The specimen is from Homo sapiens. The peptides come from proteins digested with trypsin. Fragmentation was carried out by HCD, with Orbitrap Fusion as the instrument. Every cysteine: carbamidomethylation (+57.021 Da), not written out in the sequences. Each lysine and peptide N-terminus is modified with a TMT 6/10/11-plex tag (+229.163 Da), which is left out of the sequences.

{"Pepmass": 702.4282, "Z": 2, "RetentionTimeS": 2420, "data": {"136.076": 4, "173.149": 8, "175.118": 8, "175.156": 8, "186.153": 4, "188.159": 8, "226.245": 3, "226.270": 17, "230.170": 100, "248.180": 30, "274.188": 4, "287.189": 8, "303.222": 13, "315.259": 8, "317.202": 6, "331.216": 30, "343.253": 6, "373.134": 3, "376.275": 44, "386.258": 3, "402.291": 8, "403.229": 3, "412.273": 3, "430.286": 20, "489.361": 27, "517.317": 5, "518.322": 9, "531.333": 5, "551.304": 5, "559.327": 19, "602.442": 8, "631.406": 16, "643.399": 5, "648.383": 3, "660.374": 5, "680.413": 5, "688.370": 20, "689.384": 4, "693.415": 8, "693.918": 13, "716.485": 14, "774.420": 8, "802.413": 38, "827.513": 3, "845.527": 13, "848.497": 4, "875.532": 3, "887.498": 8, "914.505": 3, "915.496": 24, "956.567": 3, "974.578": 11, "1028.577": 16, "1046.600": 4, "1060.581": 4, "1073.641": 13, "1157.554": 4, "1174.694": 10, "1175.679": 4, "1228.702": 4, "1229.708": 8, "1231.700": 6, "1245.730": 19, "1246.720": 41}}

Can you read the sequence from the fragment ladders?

The precursor, m/z 702.4282 with charge state 2+, has neutral mass 1402.842 Da.

The y ladder begins at 19.018 (water plus a proton) and is read from the C-terminus:
y1 376.275: +357.257 = K(+229.16)
y2 489.361: +113.086 = L/I
y3 602.442: +113.081 = L/I
y4 716.485: +114.043 = N
y5 845.527: +129.042 = E
y6 974.578: +129.051 = E
y7 1073.641: +99.063 = V
Going from the last y ion to the whole peptide (MH+): 330.21 = T with the terminal +229.16

b ladder from the N-terminus, baseline proton = 1.007:
b1 331.216: +330.209 = T with the terminal +229.16
b2 430.286: +99.070 = V
b3 559.327: +129.041 = E
b4 688.370: +129.043 = E
b5 802.413: +114.043 = N
b6 915.496: +113.083 = L/I
b7 1028.577: +113.081 = L/I
Gap from the last b ion to MH+ - H2O: 357.26 = K(+229.16)

TVEENILK, calculated mass 1402.844 Da, is the peptide that was matched. These steps cannot tell L from I.

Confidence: 99%
Peak labels: 230.170 intact tag, 303.222 a1, 331.216 b1, 373.134 int EEN, 376.275 y1, 402.291 a2, 412.273 b2-H2O, 430.286 b2, 489.361 y2, 531.333 a3, 559.327 b3, 602.442 y3, 660.374 a4, 688.370 b4, 693.918 parent-NH3(2+), 716.485 y4, 774.420 a5, 802.413 b5, 827.513 y5-H2O, 845.527 y5, 887.498 a6, 915.496 b6, 956.567 y6-H2O, 974.578 y6, 1028.577 b7, 1073.641 y7